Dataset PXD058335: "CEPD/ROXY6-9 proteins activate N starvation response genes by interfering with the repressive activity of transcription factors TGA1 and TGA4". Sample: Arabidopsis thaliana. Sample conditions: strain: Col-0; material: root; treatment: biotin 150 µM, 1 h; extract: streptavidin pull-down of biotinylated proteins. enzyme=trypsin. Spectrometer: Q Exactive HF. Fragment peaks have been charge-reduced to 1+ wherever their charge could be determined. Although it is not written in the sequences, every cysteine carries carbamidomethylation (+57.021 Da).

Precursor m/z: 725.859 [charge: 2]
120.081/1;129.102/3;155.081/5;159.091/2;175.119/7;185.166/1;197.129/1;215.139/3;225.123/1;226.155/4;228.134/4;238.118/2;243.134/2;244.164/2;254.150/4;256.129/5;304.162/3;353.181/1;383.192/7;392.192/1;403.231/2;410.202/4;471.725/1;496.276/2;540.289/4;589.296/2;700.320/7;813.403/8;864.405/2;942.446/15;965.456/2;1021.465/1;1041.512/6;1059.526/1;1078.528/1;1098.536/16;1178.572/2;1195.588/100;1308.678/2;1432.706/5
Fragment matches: 175.119 = y1; 304.162 = y2; 403.231 = y3; 540.289 = y4; 700.320 = y5; 813.403 = y6; 942.446 = y7; 471.725 = y7++; 1041.512 = y8; 1098.536 = y9; 1195.588 = y10; 1308.678 = y11; 256.129 = b2; 353.181 = b3; 410.202 = b4; 1178.572 = y10-NH3; 589.296 = y10-H2O++; 238.118 = b2-H2O; 392.192 = b4-H2O; 228.134 = a2; 155.081 = int(PG); 215.139 = int(EL-CO); 225.123 = int(EL-H2O); 243.134 = int(EL); 254.150 = int(PGV); 383.192 = int(PGVE); 496.276 = int(PGVEL)
Assignment: (fo)-NLPGVELCHVER (prob. 80%) or other (prob. 20%)
Measured neutral mass: 1449.703 Da